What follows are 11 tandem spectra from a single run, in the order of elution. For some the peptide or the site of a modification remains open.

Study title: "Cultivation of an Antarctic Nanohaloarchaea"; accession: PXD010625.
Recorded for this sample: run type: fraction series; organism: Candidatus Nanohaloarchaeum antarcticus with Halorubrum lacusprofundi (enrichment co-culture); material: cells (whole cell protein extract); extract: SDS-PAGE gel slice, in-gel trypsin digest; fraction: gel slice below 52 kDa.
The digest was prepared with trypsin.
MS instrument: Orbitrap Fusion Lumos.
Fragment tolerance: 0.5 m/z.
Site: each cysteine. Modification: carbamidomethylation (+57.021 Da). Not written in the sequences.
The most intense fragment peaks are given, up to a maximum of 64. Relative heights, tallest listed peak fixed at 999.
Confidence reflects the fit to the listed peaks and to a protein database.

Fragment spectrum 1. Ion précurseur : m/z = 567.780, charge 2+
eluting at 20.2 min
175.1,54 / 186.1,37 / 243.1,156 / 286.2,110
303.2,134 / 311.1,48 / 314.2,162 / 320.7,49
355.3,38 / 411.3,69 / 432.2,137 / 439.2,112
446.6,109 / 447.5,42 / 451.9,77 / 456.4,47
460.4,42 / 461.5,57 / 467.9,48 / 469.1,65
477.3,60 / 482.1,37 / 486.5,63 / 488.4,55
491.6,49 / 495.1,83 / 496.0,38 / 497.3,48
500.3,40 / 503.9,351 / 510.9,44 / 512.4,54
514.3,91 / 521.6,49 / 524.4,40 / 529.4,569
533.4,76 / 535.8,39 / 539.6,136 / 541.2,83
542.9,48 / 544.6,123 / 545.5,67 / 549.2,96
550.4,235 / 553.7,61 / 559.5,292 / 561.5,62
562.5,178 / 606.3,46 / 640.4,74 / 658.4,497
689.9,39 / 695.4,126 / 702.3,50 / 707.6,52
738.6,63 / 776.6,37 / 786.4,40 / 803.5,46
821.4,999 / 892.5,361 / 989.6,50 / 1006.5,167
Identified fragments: none
Best candidate: unidentified
Precursor neutral mass: 1133.545 Da

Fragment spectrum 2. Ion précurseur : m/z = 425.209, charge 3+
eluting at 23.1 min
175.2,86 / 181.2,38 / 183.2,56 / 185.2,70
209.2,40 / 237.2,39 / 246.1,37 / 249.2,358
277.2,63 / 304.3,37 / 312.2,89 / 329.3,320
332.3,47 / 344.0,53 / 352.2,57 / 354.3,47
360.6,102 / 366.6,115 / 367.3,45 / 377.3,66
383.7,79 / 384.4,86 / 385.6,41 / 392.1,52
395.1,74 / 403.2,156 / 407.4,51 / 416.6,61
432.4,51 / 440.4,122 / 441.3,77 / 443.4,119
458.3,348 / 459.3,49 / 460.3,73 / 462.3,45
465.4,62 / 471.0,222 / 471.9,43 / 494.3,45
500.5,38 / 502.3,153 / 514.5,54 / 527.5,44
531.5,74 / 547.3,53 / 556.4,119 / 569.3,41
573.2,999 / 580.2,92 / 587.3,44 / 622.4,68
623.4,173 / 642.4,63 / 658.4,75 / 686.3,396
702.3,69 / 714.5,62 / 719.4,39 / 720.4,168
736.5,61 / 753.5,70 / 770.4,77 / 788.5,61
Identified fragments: none
Best candidate: no confident match
Precursor neutral mass: 1272.605 Da

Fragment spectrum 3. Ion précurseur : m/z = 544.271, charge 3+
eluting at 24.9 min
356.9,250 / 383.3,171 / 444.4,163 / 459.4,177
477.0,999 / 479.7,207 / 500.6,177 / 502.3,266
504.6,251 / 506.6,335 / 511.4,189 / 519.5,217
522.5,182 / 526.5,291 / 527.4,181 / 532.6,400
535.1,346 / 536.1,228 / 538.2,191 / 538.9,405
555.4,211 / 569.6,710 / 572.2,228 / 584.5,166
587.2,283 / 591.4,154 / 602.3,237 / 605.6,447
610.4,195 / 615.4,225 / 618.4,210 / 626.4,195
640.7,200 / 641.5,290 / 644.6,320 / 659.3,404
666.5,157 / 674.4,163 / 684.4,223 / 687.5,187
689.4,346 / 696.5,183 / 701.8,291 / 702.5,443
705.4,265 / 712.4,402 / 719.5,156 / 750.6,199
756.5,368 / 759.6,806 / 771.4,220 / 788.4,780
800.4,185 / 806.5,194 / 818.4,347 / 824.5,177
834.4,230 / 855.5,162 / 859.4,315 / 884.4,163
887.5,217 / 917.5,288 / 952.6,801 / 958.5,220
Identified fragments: none
Best candidate: no reliable match
Precursor neutral mass: 1629.791 Da

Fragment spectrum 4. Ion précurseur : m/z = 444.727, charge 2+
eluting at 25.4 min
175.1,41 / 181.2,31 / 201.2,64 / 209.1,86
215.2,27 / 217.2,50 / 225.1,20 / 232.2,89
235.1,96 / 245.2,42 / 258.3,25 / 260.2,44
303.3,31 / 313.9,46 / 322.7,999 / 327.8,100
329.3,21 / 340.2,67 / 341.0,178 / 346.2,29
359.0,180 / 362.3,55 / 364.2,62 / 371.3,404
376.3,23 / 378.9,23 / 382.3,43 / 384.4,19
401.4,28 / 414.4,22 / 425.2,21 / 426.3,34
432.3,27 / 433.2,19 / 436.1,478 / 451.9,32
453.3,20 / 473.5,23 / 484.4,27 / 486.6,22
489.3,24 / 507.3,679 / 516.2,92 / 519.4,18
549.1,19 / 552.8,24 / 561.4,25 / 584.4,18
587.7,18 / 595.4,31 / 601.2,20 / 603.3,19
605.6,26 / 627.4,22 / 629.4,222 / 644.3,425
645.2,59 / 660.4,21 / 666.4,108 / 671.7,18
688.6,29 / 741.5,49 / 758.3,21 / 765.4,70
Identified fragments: y1 175.1, y2-NH3 215.2, a2 217.2, y2 232.2, b2 245.2, y6^2 322.7, b3-H2O 364.2, y7^2 371.3, b3 382.3, b4 453.3, y5 507.3, y6-NH3 627.4, a6 629.4, y6 644.3, y6 M+1 645.2, y7 741.5
Best candidate: FPHAGFGR (95%)
Chemical formula: C42H57N13O9
Precursor neutral mass: 887.439 Da
Residues whose order the peaks leave open: G5-F6

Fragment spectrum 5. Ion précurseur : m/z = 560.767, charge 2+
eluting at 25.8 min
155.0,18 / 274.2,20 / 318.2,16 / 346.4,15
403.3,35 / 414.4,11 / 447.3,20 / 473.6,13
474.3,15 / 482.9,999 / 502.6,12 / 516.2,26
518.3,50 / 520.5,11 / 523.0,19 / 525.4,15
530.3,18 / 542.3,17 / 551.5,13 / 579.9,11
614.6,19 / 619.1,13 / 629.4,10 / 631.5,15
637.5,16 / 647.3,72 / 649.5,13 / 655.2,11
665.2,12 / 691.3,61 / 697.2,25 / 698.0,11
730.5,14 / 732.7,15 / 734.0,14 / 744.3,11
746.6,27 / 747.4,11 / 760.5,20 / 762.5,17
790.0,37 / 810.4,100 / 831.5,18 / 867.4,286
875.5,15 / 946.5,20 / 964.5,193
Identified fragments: y3 403.3, y8^2 482.9, y4 518.3, y5 647.3, y6 810.4, y7 867.4, y8 964.5
Best candidate: GVPGYEDEVR (99%)
Chemical formula: C48H73N13O18
Precursor neutral mass: 1119.519 Da
Residues whose order the peaks leave open: G1-V2, E8-R10

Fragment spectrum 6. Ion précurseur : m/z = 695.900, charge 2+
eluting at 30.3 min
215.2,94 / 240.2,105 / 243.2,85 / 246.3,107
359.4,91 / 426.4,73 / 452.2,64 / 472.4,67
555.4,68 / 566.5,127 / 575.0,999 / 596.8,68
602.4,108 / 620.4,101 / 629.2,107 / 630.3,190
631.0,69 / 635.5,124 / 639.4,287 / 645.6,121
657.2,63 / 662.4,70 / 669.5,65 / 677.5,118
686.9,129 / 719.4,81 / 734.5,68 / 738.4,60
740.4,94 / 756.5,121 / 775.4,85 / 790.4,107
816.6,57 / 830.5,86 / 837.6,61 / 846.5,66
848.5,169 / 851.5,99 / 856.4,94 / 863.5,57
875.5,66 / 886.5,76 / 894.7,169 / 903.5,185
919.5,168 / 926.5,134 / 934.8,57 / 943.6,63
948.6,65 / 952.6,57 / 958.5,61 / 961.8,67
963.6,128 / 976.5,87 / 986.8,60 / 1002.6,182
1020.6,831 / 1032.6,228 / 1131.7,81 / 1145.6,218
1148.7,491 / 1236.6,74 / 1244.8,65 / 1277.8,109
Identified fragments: y2-NH3 243.2, y4 472.4, b6 575.0, b7 662.4, prec-H2O^2 686.9, b8 790.4, y7 816.6, b9 919.5, y9 1002.6, b11 1131.7, b12 1244.8
Best candidate: ALFGSVSQEVLLK (60%) / LAQNILSYLDLK (5%)
Different peptides fit this precursor.
Precursor neutral mass: 1389.785 Da

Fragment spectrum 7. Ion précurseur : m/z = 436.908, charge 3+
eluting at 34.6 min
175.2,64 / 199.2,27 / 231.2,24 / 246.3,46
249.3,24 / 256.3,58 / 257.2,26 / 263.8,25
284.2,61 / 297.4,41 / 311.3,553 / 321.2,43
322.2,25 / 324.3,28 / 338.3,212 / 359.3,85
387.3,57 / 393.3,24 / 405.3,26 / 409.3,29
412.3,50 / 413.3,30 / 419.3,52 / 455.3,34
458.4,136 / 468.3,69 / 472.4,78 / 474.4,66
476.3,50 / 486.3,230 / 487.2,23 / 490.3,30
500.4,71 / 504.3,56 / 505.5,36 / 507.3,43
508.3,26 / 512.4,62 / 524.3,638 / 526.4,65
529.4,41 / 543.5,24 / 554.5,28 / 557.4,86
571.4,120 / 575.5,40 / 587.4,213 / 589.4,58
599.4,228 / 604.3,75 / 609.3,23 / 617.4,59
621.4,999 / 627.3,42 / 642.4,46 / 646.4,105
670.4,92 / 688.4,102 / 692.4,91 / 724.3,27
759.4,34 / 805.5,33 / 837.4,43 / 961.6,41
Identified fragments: y1 175.2, y2 246.3, b5^2 311.3, y3 359.3, b7^2 419.3, y4-NH3 455.3, y4 472.4, b4-H2O 490.3, y5 587.4, b5 621.4, y6-H2O 670.4, y6 688.4, b7 837.4, y8 961.6
Best candidate: LPHCLTDLLAR (98%)
Chemical formula: C57H97N17O16S
Precursor neutral mass: 1307.702 Da
Residues whose order the peaks leave open: L1-H3, C4-L5

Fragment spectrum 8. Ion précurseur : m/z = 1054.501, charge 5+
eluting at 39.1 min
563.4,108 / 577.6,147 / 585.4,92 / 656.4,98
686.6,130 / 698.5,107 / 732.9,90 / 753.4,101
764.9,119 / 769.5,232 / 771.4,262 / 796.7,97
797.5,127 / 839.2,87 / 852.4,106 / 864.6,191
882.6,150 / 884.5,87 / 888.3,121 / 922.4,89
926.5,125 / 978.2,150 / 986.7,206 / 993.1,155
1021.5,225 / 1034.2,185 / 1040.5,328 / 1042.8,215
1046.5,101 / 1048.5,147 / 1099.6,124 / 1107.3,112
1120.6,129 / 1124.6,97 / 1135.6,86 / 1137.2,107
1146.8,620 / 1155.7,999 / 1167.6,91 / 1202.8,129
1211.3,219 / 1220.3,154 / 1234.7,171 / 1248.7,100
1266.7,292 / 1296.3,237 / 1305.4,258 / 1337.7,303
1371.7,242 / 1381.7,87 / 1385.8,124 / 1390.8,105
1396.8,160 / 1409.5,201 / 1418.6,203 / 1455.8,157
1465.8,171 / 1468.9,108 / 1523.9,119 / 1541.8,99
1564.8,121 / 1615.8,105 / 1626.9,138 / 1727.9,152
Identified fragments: none
Best candidate: unassigned
Precursor neutral mass: 5267.469 Da

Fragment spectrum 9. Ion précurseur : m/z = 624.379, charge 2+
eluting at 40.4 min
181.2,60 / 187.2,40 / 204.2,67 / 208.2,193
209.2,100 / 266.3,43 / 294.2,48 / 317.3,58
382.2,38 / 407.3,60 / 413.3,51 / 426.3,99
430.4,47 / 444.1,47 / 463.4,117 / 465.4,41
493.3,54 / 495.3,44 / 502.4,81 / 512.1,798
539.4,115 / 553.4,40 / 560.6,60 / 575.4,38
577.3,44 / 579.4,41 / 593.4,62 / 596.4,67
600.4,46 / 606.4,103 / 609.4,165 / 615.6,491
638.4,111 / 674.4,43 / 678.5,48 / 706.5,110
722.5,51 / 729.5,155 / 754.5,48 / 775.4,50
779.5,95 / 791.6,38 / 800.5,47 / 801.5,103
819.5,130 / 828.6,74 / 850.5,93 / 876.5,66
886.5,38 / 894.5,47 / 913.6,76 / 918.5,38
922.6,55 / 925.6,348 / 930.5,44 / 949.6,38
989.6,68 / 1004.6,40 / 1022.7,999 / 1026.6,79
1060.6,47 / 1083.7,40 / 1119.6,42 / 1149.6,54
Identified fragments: y2-NH3 187.2, y2 204.2, b2-H2O 208.2, y3 317.3, y4-NH3 413.3, y4 430.4, y8^2 463.4, b5-NH3 502.4, y9^2 512.1, y10^2 560.6, prec-H2O^2 615.6, y6 729.5, b7-H2O 800.5, b7-NH3 801.5, y7 828.6, b8-H2O 913.6, y8 925.6, y9-H2O 1004.6, y9 1022.7, b9-H2O 1026.6, b10-H2O 1083.7
Best candidate: QPPPVIWLLGK (99%)
Chemical formula: C62H98N14O13
Precursor neutral mass: 1246.743 Da
Residues whose order the peaks leave open: I6-W7, G10-K11

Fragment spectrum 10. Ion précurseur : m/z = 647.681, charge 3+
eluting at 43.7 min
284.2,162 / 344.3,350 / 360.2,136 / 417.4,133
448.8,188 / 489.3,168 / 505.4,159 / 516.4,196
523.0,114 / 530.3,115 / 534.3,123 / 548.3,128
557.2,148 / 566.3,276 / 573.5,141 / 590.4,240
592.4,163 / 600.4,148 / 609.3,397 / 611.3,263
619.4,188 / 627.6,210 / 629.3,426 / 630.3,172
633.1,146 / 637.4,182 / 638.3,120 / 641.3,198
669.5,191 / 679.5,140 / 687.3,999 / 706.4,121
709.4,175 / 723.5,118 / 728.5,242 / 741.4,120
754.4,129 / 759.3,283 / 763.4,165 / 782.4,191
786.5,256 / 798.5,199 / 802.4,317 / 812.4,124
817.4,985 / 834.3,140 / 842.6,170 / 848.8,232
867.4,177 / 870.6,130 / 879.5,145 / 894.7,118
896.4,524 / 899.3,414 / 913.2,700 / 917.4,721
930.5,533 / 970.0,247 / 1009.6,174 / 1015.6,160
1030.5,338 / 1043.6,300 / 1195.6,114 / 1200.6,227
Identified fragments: b3-H2O 284.2, y6^2 344.3, y3 360.2, y4 489.3, y5 590.4, a6 600.4, b6-NH3 611.3, y6 687.3, b7-H2O 723.5, b7 741.4, b15-H2O^2 782.4, b8 798.5, y7 802.4, y8 917.4, y9 1030.5, y11 1200.6
Best candidate: STLLNVLGLLDDPTEGQR (99%)
Chemical formula: C83H141N23O30
Precursor neutral mass: 1940.021 Da
Residues whose order the peaks leave open: S1-L7, G16-R18

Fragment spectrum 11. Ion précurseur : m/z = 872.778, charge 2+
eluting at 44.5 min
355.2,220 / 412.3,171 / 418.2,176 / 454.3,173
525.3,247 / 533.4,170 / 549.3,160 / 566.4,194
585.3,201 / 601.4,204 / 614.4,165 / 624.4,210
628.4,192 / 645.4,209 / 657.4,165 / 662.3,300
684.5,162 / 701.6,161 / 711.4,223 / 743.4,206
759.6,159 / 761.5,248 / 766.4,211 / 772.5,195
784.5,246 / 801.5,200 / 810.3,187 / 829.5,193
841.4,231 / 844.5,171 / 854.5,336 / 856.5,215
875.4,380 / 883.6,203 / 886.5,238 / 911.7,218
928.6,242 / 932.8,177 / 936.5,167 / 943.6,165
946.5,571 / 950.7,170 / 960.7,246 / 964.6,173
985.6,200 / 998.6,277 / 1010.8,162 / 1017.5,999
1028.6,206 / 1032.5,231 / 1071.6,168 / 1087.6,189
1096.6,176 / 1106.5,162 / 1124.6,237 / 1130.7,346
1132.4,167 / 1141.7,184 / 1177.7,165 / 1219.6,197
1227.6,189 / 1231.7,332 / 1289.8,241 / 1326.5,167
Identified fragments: none
Best candidate: no peptide assigned
Precursor neutral mass: 1743.541 Da